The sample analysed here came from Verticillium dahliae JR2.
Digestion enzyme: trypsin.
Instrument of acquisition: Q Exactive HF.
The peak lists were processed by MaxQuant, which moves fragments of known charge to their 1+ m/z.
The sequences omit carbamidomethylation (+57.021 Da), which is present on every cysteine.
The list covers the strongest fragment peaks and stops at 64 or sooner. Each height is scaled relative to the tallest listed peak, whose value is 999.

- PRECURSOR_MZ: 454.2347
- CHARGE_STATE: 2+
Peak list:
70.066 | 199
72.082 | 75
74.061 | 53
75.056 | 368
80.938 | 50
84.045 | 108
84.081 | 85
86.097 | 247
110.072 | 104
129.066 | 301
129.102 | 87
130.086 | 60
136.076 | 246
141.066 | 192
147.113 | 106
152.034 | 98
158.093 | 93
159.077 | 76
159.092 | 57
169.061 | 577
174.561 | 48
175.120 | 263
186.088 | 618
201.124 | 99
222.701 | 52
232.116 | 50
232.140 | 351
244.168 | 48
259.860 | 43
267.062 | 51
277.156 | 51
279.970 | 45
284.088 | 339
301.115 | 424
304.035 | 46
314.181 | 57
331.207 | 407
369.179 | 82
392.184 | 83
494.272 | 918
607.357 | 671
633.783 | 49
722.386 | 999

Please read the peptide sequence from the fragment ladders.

A precursor at m/z 454.2347 with charge 2+ means a neutral mass of 906.455 Da.

Reading from the C-terminal end, the y series starts at water plus a proton (19.018):
y1 175.120: +156.102 = R
y2 232.140: +57.020 = G
y3 331.207: +99.067 = V
y4 494.272: +163.065 = Y
y5 607.357: +113.085 = L/I
y6 722.386: +115.029 = D
The last y ion falls 185.08 short of MH+, which corresponds to a gap, perhaps A + N, or G + Q

b series, reading in from the N-terminus, initial value a proton (1.007):
b2 186.088: +185.081 = a gap, perhaps A + N, or G + Q
b3 301.115: +115.027 = D

So far the sequence reads [185.081]DLYVGR, with masses in place of the unread parts. Each L may be isoleucine.

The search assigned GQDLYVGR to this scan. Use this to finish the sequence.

The gap of 185.081 is GQ, calculated 185.080.
The peptide's calculated mass is 906.456 Da.

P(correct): 99%
Explained peaks:
  72.082 immonium V
  84.045 immonium Q-NH3
  86.097 immonium L/I
  136.076 immonium Y
  158.093 a2
  169.061 b2-NH3
  175.120 y1
  186.088 b2
  232.140 y2
  277.156 internal-LY
  284.088 b3-NH3
  301.115 b3
  314.181 y3-NH3
  331.207 y3
  392.184 internal-DLY
  494.272 y4
  607.357 y5
  722.386 y6